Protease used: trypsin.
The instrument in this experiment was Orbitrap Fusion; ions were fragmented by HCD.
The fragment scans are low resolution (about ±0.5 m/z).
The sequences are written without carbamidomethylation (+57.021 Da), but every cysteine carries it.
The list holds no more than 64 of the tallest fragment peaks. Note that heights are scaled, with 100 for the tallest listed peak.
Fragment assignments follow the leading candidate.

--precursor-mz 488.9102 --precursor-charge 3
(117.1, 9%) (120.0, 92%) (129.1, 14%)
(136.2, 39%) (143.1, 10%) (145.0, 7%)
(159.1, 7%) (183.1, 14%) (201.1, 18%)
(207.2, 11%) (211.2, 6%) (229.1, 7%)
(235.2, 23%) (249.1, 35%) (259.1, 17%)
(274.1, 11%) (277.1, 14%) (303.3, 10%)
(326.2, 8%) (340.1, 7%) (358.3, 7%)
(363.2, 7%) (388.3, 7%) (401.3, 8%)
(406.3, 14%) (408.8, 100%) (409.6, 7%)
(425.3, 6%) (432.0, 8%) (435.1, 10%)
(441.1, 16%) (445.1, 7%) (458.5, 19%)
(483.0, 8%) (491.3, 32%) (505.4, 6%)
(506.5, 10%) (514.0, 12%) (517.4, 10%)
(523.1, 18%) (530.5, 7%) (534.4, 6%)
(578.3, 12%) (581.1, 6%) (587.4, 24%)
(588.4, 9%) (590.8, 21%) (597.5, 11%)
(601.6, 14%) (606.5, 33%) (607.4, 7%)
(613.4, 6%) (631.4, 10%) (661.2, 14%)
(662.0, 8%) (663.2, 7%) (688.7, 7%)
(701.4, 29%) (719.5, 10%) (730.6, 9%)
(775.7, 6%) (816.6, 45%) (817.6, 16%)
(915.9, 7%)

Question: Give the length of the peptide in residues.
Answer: The peptide is 13 residues long.

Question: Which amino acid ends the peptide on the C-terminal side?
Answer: Lysine, K.

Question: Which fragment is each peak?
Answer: 303.3 -> y2, 491.3 -> y4, 606.5 -> y5, 719.5 -> y6, 816.6 -> y7, 408.8 -> y7 2+, 458.5 -> y8 2+, 523.1 -> y9 2+, 587.4 -> y10 2+, 661.2 -> y11 2+, 441.1 -> y11 3+, 145.0 -> b2, 514.0 -> y9-H2O 2+, 631.4 -> b6-H2O, 117.1 -> a2, 120.0 -> imm(F), 607.4 -> y5 isotope, 817.6 -> y7 isotope

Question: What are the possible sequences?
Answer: GSFEEVPLDGMRK [0.99]

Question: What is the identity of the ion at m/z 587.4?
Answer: It is y10 2+ at m/z 587.4: the last 10 residues (EEVPLDGMRK), charge 2+.

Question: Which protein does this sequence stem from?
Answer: Acetyltransferase component of pyruvate dehydrogenase complex (pdhC, Q8KTE7), residues 237 to 249; it is shared, with other genes numbering 2.

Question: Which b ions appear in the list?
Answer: b2.